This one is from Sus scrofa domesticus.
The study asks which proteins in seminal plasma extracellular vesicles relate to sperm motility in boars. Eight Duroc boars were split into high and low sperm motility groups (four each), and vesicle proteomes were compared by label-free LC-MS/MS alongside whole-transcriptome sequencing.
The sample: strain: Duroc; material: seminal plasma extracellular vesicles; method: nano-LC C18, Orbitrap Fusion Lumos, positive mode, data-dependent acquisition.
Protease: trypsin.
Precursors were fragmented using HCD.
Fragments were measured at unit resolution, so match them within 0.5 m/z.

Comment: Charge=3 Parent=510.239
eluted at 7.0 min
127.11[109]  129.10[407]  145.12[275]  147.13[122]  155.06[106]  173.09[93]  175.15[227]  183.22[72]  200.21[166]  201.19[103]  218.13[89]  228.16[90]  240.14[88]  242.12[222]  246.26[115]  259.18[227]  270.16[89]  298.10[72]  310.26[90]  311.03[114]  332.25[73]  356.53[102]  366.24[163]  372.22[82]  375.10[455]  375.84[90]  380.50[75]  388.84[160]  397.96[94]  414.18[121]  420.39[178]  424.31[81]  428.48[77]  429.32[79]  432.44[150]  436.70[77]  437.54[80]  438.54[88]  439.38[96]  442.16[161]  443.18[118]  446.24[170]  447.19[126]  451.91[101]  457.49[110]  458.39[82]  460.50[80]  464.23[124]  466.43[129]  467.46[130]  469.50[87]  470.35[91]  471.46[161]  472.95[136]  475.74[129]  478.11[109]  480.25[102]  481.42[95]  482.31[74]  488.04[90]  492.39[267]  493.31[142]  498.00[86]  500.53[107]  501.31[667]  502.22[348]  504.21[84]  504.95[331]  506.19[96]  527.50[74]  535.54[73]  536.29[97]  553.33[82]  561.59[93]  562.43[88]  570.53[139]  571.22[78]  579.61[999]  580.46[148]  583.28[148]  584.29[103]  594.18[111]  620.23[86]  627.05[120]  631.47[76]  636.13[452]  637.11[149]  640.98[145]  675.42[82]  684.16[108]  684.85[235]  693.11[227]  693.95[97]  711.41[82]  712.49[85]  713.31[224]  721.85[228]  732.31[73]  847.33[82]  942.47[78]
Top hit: SGNLSEDDKHNNAK - 99%
Monoisotopic mass: 1527.6914 Da
Matched intensity: 26%
Backbone bonds with an ion: 10 of 13
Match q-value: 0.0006
Precursor neutral mass: 1527.695 Da
Explained peaks: {"127.11": "b2-H2O", "129.10": "y1-H2O", "145.12": "b2", "147.13": "y1", "218.13": "y2", "259.18": "b3", "332.25": "y3", "372.22": "b4", "429.32": "y4-NH3", "446.24": "y4", "471.46": "y8++", "571.22": "b6-NH3", "579.61": "y10++", "583.28": "y5", "636.13": "y11++", "693.11": "y12++", "711.41": "y6"}